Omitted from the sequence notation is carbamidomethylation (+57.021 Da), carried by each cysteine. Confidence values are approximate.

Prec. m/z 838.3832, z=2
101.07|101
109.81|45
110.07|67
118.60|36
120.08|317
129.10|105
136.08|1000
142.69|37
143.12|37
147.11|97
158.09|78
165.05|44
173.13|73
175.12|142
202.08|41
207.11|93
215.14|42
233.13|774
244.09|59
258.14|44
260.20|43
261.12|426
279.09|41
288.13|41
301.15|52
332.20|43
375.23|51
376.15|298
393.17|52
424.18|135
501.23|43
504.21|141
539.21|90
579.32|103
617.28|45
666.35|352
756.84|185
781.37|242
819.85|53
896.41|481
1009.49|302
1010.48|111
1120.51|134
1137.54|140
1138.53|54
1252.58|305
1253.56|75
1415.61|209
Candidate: YPYDQP[+15.9949]DTASFSLR
Match probability: 70%
Observed mass: 1674.752 Da
Peaks accounted for:
  101.07 imm Q
  120.08 imm F
  136.08 imm Y
  158.09 y1-NH3+
  175.12 y1+
  233.13 a2+
  261.12 b2+
  279.09 int(YD)
  375.23 y3+
  376.15 int(PYD)
  393.17 int(ASFS)
  424.18 b3+
  504.21 int(PYDQ)
  539.21 b4+
  756.84 y13++
  1009.49 y9+
  1120.51 y10-NH3+
  1137.54 y10+
  1252.58 y11+

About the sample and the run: Proteolysis was carried out with trypsin. Mass spectrometer used: Q Exactive. Peaks come from MaxQuant's processed lists, in which most multiply charged fragments are given as 1+.